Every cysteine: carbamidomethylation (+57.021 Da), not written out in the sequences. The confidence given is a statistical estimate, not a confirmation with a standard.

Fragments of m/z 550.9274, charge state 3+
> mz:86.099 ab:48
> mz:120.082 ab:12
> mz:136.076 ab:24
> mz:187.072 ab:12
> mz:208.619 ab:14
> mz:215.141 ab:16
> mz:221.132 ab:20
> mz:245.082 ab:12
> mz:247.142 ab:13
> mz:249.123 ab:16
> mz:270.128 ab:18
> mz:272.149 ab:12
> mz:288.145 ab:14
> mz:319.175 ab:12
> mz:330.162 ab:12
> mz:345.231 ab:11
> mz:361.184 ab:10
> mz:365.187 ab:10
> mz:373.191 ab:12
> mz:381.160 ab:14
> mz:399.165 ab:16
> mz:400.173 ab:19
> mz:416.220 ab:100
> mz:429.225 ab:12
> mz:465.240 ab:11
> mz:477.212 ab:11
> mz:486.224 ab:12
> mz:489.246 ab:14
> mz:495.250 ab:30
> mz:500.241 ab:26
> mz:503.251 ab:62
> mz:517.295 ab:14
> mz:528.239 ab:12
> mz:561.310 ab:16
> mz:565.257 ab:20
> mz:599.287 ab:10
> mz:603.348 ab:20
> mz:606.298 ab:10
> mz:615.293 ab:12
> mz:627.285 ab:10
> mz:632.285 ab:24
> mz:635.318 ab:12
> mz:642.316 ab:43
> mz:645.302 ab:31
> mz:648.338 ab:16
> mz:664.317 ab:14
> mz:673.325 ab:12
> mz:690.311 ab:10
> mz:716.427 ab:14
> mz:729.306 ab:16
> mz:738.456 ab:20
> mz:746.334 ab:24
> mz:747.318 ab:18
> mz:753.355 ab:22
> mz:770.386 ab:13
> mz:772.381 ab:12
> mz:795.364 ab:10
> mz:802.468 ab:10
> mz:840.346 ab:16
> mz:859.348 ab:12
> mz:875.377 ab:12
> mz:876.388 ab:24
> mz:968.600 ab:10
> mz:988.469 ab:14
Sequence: EWTFVIENESPSGR
Estimated probability: 90%
Next best: none found
Modifications: none; Calculated monoisotopic mass: 1649.7686 Da; Mass error: -4.9 ppm; Explained intensity: 30%; Bonds covered: 7 of 13; Stretches of unproven order: E1-V5, S12-R14
Interpreted peaks:
  416.220 y4
  503.251 y5
  645.302 b5-H2O
  632.285 y6
  746.334 y7
  729.306 y7-NH3
  399.165 b3-H2O
  988.469 y9
  208.619 y4++
  486.224 y5-NH3
  120.082 imm(F)
  319.175 y3
  875.377 y8

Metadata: The sample was obtained from Homo sapiens. Enzyme used for proteolysis: trypsin. Recorded on TripleTOF 5600.